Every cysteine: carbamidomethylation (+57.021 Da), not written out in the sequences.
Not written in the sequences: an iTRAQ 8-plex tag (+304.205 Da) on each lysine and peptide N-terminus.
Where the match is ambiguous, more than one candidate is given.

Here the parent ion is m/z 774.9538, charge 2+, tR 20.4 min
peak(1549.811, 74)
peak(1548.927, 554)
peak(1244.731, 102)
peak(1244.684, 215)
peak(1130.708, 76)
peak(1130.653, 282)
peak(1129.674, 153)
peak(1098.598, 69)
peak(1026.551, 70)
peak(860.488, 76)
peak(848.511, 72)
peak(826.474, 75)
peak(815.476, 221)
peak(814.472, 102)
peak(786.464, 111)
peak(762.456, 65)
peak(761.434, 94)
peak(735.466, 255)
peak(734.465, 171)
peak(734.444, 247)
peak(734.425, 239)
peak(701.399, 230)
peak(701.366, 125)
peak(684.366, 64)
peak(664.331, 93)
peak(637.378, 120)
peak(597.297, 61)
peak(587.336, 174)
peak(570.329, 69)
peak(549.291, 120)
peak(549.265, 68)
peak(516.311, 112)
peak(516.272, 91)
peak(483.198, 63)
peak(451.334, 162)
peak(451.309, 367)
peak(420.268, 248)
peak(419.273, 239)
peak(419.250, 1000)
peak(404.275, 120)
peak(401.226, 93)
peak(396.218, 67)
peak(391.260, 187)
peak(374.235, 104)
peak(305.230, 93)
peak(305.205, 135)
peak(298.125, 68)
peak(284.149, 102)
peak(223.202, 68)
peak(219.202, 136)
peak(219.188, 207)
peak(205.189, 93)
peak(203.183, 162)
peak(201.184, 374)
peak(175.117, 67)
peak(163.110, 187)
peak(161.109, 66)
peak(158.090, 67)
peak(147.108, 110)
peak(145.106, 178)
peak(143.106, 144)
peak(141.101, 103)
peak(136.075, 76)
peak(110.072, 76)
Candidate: NPANLPWK selected as M+1 - 0.85; alternatively anything else - 0.15
Formula: C58[13C]14H114N18[15N]2O17
Monoisotopic mass: 1546.9081 Da
Matched intensity: 26%
Order taken from the database: P6-K8
Explained peaks: 391.260 -> a1; 419.250 -> b1; 516.311 -> b2; 570.329 -> b3-NH3; 587.336 -> b3; 684.366 -> b4-NH3; 701.399 -> b4; 734.444 -> y3; 814.472 -> b5; 815.476 -> b5 M+1; 1129.674 -> y7

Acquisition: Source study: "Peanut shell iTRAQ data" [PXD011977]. Origin (species): Arachis hypogaea. Sample conditions: run type: fraction series; material: shell; extract: high-pH reversed-phase peptide fraction; itraq channels: mixed treatment conditions. Digested with trypsin. Mass spectrometer used: TripleTOF 5600.